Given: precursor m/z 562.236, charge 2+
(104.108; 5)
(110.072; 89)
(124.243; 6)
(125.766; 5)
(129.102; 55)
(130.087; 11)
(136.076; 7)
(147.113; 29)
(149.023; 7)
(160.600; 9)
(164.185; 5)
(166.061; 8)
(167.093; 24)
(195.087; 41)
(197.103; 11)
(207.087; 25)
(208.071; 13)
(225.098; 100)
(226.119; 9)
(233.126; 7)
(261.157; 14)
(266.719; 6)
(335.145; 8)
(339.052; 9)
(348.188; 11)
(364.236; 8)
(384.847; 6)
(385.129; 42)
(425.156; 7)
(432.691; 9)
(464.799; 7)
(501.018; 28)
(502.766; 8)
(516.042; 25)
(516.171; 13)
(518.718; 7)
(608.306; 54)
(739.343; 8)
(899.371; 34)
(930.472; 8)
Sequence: SHC(+57.02)MPYSNK (confidence 99%)
Explained intensity: 66%
Bond coverage: 7 of 8
Annotation: 110.072 -> immonium H; 129.102 -> y_1-H2O; 130.087 -> y_1-NH3; 136.076 -> immonium Y; 147.113 -> y_1; 197.103 -> a_2; 207.087 -> b_2-H2O; 225.098 -> b_2; 261.157 -> y_2; 348.188 -> y_3; 385.129 -> b_3; 516.171 -> b_4; 518.718 -> y_8^2+; 608.306 -> y_5; 739.343 -> y_6; 899.371 -> y_7

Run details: Source species: Homo sapiens. Sample details: material: ejaculated spermatozoa. Proteins were cut into peptides with trypsin. These are HCD spectra.